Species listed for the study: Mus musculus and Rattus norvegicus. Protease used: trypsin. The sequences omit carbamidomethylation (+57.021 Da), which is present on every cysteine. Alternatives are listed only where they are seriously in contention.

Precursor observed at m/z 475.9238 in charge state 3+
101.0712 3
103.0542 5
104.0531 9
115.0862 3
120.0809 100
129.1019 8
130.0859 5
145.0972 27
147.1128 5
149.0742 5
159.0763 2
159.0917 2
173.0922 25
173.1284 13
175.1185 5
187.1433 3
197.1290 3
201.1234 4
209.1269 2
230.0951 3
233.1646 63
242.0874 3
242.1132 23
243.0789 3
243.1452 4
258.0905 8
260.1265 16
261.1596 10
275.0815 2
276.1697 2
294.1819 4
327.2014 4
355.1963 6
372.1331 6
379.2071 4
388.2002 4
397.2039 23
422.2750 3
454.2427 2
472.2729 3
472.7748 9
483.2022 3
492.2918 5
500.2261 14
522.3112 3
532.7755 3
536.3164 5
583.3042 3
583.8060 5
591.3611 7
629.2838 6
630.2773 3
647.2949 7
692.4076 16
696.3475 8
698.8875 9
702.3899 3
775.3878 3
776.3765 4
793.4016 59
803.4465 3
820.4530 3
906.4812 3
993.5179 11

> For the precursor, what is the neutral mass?
The m/z less the proton mass (1.00728), all multiplied by 3, is 1424.750 Da.

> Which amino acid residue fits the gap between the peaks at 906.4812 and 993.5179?
Observed 87.0367, residue mass 87.0320, matched to serine (S).

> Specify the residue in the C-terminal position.
Residue: lysine (K).

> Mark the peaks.
F immonium 120.0809, a2 233.1646, y6 793.4016, internal TA-CO 145.0972, internal TA 173.0922, y6++ 397.2039, internal PCNK 500.2261, internal SL-CO 173.1284, y8 993.5179, b2 261.1596, y1-H2O 129.1019, y5 696.3475, internal PC 258.0905, internal PCNKF 647.2949, internal PCN 372.1331, y1 147.1128, y4 536.3164, y1-NH3 130.0859, y6-NH3 776.3765, b2-H2O 243.1452, internal SL 201.1234, y2 294.1819, y3 422.2750, y10++ 583.3042, internal PC-CO 230.0951, y7 906.4812, y9++ 532.7755, internal AS 159.0763, internal CN 275.0815, y2-H2O 276.1697

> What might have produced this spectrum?
  FITASLPCNKFK - 0.99